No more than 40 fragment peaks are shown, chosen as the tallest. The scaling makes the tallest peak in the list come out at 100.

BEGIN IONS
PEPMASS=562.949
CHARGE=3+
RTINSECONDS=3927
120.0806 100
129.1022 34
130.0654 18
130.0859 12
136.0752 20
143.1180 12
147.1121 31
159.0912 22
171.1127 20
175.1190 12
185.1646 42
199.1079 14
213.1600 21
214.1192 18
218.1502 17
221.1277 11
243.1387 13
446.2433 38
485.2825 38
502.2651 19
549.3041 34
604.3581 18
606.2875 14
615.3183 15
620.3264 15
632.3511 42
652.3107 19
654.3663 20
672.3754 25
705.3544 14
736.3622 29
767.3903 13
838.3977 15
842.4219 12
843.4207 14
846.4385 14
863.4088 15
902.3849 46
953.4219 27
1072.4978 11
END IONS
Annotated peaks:
- y1, 147.1121
- y2, 218.1502
- y4, 446.2433
- y9, 902.3849
- y11, 1072.4978
- b2, 199.1079
- b5, 502.2651
- b7, 672.3754
- y1-H2O, 129.1022
- y1-NH3, 130.0859
- y15-NH3++, 736.3622
- b7-H2O, 654.3663
- a2, 171.1127
- F immonium, 120.0806
Proposed peptide: TPVGFIGLGN(-nh3)MGNPMAK
ID confidence: 0.35
Competing matches: TPVGFIGLGNMGN(-nh3)PMAK (0.35); another sequence or form (0.30)
Localization is not certain.

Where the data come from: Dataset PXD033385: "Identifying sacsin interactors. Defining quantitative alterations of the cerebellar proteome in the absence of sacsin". The study's record names Homo sapiens and Mus musculus. Sample details: strain: C57BL/6; material: cerebellum; genotype: wild type; extract: whole tissue lysate (8 M urea); method: Orbitrap Exploris 480. Proteolysis was carried out with trypsin. The data were collected using HCD fragmentation.